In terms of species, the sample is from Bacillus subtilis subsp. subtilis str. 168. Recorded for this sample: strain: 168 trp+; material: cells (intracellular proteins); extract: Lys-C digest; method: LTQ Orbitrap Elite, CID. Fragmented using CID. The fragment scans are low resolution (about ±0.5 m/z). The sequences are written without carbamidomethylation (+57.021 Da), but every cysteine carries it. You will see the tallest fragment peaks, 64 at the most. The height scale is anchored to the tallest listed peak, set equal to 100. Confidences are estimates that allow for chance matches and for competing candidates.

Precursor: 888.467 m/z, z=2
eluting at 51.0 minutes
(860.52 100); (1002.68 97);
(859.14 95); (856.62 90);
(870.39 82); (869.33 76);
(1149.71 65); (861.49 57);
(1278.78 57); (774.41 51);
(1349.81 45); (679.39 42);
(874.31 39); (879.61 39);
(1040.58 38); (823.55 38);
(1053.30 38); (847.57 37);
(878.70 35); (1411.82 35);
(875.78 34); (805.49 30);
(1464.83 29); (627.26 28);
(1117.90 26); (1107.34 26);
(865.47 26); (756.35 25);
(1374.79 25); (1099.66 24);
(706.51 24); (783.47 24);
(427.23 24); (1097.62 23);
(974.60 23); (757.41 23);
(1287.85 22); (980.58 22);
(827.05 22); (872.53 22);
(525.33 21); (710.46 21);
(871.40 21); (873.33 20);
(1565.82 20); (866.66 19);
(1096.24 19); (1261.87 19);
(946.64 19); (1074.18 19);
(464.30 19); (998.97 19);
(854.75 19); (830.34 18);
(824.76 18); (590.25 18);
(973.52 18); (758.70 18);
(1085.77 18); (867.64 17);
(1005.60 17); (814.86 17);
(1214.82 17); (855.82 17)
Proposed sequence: PLTDAEM[Oxidation]LPLSQVFAK
Estimated probability: 99%
Alternatives: n/a
Bonds covered: 9 of 15
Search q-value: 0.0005
Protein match: ATP synthase subunit delta (atpH, P37811)
Location: 116-131
Precursor neutral mass: 1774.919 Da
Residues whose order the peaks leave open: P1-L2, L8-L10, S11-Q12, F14-K16
Fragment annotation: b4+ = 427.23, y4+ = 464.30, b6+ = 627.26, y6+ = 679.39, b7-H2O+ = 756.35, b7+ = 774.41, y14++ = 783.47, y8-NH3+ = 872.53, parent-H2O++ = 879.61, y9+ = 1002.68, b10+ = 1097.62, y10+ = 1149.71, y11+ = 1278.78, y12+ = 1349.81, b13+ = 1411.82, y13+ = 1464.83, y14+ = 1565.82